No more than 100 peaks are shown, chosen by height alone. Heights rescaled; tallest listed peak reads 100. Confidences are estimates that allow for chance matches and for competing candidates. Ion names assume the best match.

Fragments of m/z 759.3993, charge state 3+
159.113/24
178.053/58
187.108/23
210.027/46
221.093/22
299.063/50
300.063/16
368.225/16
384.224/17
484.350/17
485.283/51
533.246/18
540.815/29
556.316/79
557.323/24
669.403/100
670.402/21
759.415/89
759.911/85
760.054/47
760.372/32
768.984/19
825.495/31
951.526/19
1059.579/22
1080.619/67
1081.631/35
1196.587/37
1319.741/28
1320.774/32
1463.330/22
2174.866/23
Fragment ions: 485.283 [y5]; 556.316 [y6 +A]; 669.403 [y7 +I]; 825.495 [y9 +GV]; 1080.619 [y12 +PGT]; 540.815 [y12^2]; 1319.741 [y15 +PAA]; 221.093 [b2 +YG]; 1196.587 [b12]; 533.246 [b6-H2O]; 159.113 [int SV-CO]; 187.108 [int SV]; 557.323 [y6+i]; 670.402 [y7+i]; 1081.631 [y12+i]
Sequence: YGSGSVFMKPAAPGTGVIAGGPVR, good, 90%
Modifications: none; Chemical formula: C102H162N28O29S; Calculated monoisotopic mass: 2275.1783 Da; Precursor mass error: -1.0 ppm; Matched intensity: 49%; Protein: Small ribosomal subunit protein uS5 (rpsE, P66578); Position in protein: 89-112; Species: Staphylococcus aureus; Measured neutral mass: 2275.176 Da; Residues whose order the peaks leave open: Y1-G2, S3-K9, P10-A12, P13-T15, G16-V17, G20-R24

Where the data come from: Biological source: Staphylococcus aureus. Cytoplasmic protein extracts from cells grown 6 h, trypsin digestion, label-free spectral count nanoLC-MS/MS (TripleTOF 5600 or Q Exactive), in triplicate. Conditions of this sample: material: cytoplasmic proteins; method: label-free nanoLC-MS/MS. The digestion used trypsin.